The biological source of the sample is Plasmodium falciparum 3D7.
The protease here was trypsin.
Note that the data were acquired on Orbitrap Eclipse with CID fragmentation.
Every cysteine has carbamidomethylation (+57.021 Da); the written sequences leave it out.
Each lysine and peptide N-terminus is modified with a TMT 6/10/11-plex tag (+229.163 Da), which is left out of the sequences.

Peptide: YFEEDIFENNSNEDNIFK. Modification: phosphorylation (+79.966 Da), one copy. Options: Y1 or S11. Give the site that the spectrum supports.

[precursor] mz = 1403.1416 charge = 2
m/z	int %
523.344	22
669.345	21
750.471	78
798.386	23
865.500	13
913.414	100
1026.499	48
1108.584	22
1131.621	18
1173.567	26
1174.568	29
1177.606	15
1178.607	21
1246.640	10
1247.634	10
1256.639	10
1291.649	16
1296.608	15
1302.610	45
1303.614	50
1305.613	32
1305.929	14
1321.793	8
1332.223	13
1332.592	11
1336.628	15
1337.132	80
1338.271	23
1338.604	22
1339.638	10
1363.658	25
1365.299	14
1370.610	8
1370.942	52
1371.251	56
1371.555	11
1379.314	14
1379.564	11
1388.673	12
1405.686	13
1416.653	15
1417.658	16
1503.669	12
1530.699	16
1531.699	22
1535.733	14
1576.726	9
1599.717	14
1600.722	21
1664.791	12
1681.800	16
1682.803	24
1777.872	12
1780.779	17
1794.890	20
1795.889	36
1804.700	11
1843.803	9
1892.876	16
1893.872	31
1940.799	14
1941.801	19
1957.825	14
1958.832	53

The site of modification is S11; the peptide is YFEEDIFENNS(+79.97)NEDNIFK. ion(s): b5 at 913.414, b6 at 1026.499 and b8 at 1302.610 | fits: S11 | does not fit: Y1.

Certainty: secure, 99%
Peak identities: {"y2": 523.344, "b3": 669.345, "y4": 750.471, "b4": 798.386, "y5": 865.500, "b5": 913.414, "b6": 1026.499, "y7": 1108.584, "b7": 1173.567, "b7 iso1": 1174.568, "y8-H3PO4": 1177.606, "y8-H3PO4 iso1": 1178.607, "y9-H3PO4": 1291.649, "b8": 1302.610, "b8 iso1": 1303.614, "y10-H3PO4": 1405.686, "b9": 1416.653, "b9 iso1": 1417.658, "y10": 1503.669, "b10": 1530.699, "b10 iso1": 1531.699, "b11-H3PO4": 1599.717, "b11-H3PO4 iso1": 1600.722, "y12-H3PO4": 1681.800, "y12-H3PO4 iso1": 1682.803, "y13-H3PO4": 1794.890, "y13-H3PO4 iso1": 1795.889, "y13": 1892.876, "y13 iso1": 1893.872, "b14-H3PO4": 1957.825}